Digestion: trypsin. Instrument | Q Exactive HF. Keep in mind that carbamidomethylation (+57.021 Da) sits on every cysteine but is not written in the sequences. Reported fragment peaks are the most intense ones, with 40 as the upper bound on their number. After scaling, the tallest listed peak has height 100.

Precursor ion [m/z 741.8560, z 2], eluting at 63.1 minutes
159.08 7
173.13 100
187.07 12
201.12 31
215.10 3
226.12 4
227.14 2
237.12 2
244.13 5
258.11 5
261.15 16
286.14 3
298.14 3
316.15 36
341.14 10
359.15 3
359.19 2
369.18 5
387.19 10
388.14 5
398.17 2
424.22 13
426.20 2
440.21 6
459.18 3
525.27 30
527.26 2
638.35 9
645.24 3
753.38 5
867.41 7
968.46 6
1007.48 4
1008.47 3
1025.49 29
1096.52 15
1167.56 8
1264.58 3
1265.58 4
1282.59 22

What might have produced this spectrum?
  TVDAAGTNDITYNK: 99%

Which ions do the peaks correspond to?
261.15 = y2, 424.22 = y3, 525.27 = y4, 638.35 = y5, 753.38 = y6, 867.41 = y7, 968.46 = y8, 1025.49 = y9, 1096.52 = y10, 1167.56 = y11, 1282.59 = y12, 201.12 = b2, 316.15 = b3, 387.19 = b4, 244.13 = y2-NH3, 1007.48 = y9-H2O, 1008.47 = y9-NH3, 1264.58 = y12-H2O, 298.14 = b3-H2O, 369.18 = b4-H2O, 440.21 = b5-H2O, 173.13 = a2, 359.19 = a4, 159.08 = int. GT, 187.07 = int. DA, 215.10 = int. VD, 258.11 = int. DAA, 286.14 = int. VDA, 388.14 = int. GTND

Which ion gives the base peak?
The signal at m/z 173.13 is annotated a2: the first 2 residues (TV), charge 1+, minus CO.

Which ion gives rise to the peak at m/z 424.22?
The signal at m/z 424.22 is annotated y3: the last 3 residues (YNK), charge 1+.

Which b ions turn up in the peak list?
b2, b3 and b4.